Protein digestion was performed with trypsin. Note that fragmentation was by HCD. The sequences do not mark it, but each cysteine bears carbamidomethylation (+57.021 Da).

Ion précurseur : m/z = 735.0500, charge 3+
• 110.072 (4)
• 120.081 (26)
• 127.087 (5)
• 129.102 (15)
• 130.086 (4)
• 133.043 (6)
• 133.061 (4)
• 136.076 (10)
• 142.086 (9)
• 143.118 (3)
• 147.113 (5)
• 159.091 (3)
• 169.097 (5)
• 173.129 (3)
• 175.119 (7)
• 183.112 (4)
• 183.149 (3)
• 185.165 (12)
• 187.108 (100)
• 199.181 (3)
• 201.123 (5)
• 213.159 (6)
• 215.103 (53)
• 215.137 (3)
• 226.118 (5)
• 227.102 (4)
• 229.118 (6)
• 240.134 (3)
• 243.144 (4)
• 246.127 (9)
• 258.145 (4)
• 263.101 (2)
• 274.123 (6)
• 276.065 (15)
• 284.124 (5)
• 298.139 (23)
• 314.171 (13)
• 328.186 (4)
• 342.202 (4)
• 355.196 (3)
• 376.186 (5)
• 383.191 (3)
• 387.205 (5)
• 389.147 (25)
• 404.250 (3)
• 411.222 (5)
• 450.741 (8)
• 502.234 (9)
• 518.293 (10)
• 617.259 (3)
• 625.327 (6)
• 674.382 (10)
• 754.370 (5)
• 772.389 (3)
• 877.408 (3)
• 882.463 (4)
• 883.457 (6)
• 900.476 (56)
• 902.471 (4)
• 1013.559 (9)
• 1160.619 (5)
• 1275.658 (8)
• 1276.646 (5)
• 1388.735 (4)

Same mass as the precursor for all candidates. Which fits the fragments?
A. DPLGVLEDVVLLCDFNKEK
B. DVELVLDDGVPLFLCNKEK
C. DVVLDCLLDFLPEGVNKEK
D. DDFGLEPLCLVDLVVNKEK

Answer: C, DVVLDCLLDFLPEGVNKEK.

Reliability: 0.99
Peak identities:
y1	147.113
y3	404.250
y4	518.293
y6	674.382
y8	900.476
y8^2	450.741
y9	1013.559
y10	1160.619
y11	1275.658
y12	1388.735
b2	215.103
b3	314.171
y1-H2O	129.102
y1-NH3	130.086
y2-H2O	258.145
y8-H2O	882.463
y8-NH3	883.457
a2	187.108
internal VL-CO	185.165
internal LD-CO	201.123
internal VL	213.159
internal PE	227.102
internal LD	229.118
internal NK	243.144
internal CL-CO	246.127
internal DF	263.101
internal CL	274.123
internal DC	276.065
internal PEG	284.124
internal VLD	328.186
internal LLD	342.202
internal LDF	376.186
internal PEGV	383.191
internal CLL	387.205
internal LDC	389.147
internal LDCL	502.234
internal PEGVNK	625.327
imm. F	120.081
imm. C(cam)	133.043